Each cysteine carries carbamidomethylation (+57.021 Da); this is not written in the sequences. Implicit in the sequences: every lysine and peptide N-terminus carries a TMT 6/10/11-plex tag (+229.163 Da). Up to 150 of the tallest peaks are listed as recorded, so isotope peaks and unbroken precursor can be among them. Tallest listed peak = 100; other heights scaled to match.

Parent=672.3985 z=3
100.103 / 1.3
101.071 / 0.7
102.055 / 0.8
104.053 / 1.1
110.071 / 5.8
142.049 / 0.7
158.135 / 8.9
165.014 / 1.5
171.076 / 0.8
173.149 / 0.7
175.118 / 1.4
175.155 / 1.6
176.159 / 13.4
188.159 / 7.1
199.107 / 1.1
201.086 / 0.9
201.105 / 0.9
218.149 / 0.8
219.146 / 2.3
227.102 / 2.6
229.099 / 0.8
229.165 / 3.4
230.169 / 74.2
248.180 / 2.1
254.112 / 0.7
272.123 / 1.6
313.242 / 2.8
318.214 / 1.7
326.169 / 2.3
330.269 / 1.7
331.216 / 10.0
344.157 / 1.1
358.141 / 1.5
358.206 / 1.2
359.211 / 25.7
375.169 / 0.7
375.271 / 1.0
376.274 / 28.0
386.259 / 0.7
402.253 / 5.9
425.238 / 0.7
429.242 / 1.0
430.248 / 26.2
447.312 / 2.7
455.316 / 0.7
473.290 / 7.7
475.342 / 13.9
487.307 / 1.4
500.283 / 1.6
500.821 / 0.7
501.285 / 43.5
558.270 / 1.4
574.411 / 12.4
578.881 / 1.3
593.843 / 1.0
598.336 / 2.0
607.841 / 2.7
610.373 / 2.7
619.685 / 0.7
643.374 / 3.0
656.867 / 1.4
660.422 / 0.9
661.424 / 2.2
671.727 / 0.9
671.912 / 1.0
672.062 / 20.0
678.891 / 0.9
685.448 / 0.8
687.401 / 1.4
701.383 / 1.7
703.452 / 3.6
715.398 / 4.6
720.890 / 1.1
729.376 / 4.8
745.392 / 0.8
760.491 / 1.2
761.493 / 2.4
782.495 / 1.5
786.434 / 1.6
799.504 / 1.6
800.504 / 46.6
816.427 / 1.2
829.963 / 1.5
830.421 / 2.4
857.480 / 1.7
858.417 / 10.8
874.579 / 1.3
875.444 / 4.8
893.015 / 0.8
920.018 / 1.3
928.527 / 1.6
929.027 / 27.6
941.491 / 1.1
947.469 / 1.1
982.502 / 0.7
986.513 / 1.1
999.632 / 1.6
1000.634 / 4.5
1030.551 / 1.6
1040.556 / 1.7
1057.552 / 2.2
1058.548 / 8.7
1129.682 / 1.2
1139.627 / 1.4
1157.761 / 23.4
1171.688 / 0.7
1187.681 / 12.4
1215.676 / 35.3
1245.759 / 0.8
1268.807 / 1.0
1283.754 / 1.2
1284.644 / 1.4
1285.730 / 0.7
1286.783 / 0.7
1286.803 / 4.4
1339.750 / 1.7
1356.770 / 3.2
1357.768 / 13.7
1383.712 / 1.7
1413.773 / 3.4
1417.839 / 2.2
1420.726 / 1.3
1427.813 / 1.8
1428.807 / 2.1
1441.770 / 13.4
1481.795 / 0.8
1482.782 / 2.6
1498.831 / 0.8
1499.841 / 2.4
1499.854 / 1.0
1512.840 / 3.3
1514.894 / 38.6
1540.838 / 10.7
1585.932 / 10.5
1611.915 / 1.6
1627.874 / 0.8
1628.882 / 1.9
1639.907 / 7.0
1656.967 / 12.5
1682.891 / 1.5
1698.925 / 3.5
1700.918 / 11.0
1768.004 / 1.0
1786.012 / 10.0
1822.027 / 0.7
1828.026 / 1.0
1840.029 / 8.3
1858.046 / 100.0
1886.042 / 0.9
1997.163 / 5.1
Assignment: EAAPMEKPEVVK
Confidence: firm, 99%
PTMs: only the fixed ones | Molecular formula: C82[13C]12H158N17[15N]3O25S | Monoisotopic mass: 2014.1741 Da | Mass error: -0.2 ppm | Intensity explained: 58% | Bond coverage: 11 of 11 | From protein: 40S ribosomal protein S15 (NEMVEDRAFT_v1g181408, A7RS93) | Location: 70-81 | Measured neutral mass: 2014.174 Da | Order not shown by the fragments: none
Matched peaks:
m/z 376.274: y1
m/z 475.342: y2
m/z 574.411: y3
m/z 703.452: y4
m/z 800.504: y5
m/z 1157.761: y6
m/z 1286.803: y7
m/z 1417.839: y8
m/z 1514.894: y9
m/z 1585.932: y10
m/z 1656.967: y11
m/z 359.211: b1
m/z 430.248: b2
m/z 501.285: b3
m/z 598.336: b4
m/z 729.376: b5
m/z 858.417: b6
m/z 1215.676: b7
m/z 656.867: b8^2
m/z 1441.770: b9
m/z 1540.838: b10
m/z 1639.907: b11
m/z 685.448: y4-18
m/z 782.495: y5-18
m/z 331.216: a1
m/z 402.253: a2
m/z 473.290: a3
m/z 701.383: a5
m/z 830.421: a6
m/z 1187.681: a7
m/z 1413.773: a9
m/z 1512.840: a10
m/z 1611.915: a11
m/z 199.107: int(PE-28)
m/z 201.105: int(PM-28)
m/z 227.102: int(PE)
m/z 229.099: int(PM)
m/z 326.169: int(PEV)
m/z 358.141: int(PME)
m/z 425.238: int(PEVV)
m/z 455.316: int(KP)
m/z 487.307: int(EK)
m/z 715.398: int(PMEK)
m/z 941.491: int(PMEKPE)
m/z 102.055: imm(E)
m/z 104.053: imm(M)
m/z 230.169: cleaved tag

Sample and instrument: Species: Nematostella vectensis. Recorded for this sample: material: decellularized mesoglea (extracellular matrix). Cleavage enzyme: trypsin. Data were collected on Q Exactive.